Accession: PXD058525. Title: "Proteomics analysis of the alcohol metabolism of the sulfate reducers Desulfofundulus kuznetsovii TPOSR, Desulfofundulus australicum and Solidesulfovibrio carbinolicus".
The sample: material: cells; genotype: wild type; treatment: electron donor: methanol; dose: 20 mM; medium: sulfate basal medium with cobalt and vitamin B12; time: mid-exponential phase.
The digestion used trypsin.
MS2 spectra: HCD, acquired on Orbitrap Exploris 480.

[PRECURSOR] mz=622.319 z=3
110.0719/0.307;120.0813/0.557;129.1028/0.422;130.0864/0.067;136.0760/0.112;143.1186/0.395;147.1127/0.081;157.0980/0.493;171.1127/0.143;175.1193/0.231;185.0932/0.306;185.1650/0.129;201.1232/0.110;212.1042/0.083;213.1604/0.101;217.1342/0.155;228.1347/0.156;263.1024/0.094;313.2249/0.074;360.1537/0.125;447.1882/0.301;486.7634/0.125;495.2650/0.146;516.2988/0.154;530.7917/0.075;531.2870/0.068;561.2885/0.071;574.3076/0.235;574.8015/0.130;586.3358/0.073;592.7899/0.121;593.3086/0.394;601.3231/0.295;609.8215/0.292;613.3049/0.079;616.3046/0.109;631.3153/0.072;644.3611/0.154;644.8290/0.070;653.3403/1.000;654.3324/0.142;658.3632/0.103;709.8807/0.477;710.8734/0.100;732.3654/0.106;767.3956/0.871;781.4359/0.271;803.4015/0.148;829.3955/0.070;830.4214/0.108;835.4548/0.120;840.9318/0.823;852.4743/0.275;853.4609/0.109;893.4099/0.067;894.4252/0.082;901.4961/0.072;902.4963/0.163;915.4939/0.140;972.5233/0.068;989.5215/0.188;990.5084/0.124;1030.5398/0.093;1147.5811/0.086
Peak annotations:
175.1193 y1 +R
781.4359 y6
852.4743 y7 +A
989.5215 y8 +H
495.2650 y8(2+)
530.7917 y9(2+) +A
574.3076 y10(2+) +S
609.8215 y11(2+) +A
653.3403 y12(2+) +S
709.8807 y13(2+) +I
767.3956 y14(2+) +D
840.9318 y15(2+) +F
593.3086 y16(3+) +P
185.0932 b2 +SP
447.1882 b4 +FD
835.4548 y7-NH3
486.7634 y8-NH3(2+)
644.8290 y12-NH3(2+)
157.0980 a2
616.3046 precursor-H2O(3+)
185.1650 internal LV-CO
201.1232 internal IS
213.1604 internal LV
263.1024 internal FD
360.1537 internal PFD
631.3153 internal PFDISA
110.0719 imm(H)
120.0813 imm(F)
Suggested sequence: SPFDISASAHAHQELVR
Estimated confidence: 0.99
Next best: none in contention
Monoisotopic mass: 1863.9228 Da; Bonds covered: 12 of 16; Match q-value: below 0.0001; Source protein: Ech hydrogenase subunit EchB (C3Y92_19030, A0A4P6I586); Order not fixed by the main ion series: H12-V16